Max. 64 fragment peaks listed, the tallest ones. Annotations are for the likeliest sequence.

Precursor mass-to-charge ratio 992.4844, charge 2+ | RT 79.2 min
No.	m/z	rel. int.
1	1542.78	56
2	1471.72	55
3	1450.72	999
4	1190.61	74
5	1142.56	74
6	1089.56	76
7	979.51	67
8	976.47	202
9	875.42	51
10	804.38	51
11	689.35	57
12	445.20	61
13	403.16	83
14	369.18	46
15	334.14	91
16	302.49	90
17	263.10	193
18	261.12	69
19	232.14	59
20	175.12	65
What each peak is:
* 175.12 = y1+ +R
* 232.14 = y2+ +G
* 689.35 = y6+
* 804.38 = y7+ +D
* 875.42 = y8+ +A
* 976.47 = y9+ +T
* 1089.56 = y10+ +L
* 1190.61 = y11+ +T
* 1450.72 = y13+ +PY
* 263.10 = b2+ +FD
* 334.14 = b3+ +A
* 403.16 = b4-H2O+
* 261.12 = internal-PY
Likeliest peptide: FDASLPYTLTADQETVGR
Reliability: 99%
Molecular formula: C87H134N22O31
Calculated mass: 1982.9585 Da
Error: -2.2 ppm
Explained intensity: 82%
Cleavages seen: 11 of 17
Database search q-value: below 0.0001
Measured neutral mass: 1982.954 Da

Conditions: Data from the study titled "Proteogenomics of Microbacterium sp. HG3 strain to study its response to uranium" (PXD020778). Origin (species): Microbacterium sp. Conditions of this sample: strain: HG3. Enzyme: trypsin. The instrument used was Q Exactive HF.